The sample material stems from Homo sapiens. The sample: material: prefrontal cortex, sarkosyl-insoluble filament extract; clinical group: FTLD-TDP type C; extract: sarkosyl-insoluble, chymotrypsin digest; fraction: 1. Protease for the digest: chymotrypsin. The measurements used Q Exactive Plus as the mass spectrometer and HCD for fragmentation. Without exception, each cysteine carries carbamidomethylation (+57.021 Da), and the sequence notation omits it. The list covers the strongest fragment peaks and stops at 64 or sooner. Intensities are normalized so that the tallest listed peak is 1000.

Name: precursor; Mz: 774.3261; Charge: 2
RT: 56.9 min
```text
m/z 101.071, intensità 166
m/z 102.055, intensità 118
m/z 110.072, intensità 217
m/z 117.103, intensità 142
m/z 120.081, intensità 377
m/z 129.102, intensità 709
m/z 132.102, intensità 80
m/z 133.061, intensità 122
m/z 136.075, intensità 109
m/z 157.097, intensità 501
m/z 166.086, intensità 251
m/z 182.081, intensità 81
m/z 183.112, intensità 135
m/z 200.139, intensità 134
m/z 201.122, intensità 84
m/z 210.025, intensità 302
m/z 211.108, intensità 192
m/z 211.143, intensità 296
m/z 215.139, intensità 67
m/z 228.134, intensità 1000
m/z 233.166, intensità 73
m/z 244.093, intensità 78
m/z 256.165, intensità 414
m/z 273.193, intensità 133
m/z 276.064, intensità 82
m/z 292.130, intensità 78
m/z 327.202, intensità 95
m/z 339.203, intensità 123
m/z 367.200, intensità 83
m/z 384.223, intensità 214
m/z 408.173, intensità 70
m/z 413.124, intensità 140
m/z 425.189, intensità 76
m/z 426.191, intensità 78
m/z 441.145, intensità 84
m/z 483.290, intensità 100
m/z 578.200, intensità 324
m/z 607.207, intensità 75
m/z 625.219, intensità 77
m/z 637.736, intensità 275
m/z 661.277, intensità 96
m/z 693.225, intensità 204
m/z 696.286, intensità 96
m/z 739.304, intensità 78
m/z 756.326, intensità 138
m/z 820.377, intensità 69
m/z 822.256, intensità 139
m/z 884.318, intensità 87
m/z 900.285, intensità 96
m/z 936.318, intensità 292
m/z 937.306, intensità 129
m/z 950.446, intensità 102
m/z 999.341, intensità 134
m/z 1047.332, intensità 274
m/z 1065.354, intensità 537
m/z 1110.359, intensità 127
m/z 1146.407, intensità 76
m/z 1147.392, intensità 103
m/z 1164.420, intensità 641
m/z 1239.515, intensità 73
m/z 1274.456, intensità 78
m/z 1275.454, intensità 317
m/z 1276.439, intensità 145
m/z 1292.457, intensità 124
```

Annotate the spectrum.
166.086 (y1) | 441.145 (y3) | 578.200 (y4) | 693.225 (y5) | 936.318 (y7) | 1065.354 (y8) | 1164.420 (y9) | 696.286 (y11 2+) | 157.097 (b2) | 256.165 (b3) | 384.223 (b4) | 483.290 (b5) | 1047.332 (y8-H2O) | 1146.407 (y9-H2O) | 1147.392 (y9-NH3) | 1274.456 (y10-H2O) | 1275.454 (y10-NH3) | 637.736 (y10-H2O 2+) | 367.200 (b4-NH3) | 129.102 (a2) | 200.139 (VQ-CO internal) | 228.134 (VQ internal) | 244.093 (EN internal) | 276.064 (CD internal) | 327.202 (VVQ internal) | 413.124 (N(deam)HC internal) | 101.071 (immonium Q) | 102.055 (immonium E) | 110.072 (immonium H) | 120.081 (immonium F)

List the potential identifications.
GVVQVENEN(deam)HCDF
Match confidence: highly likely, 95%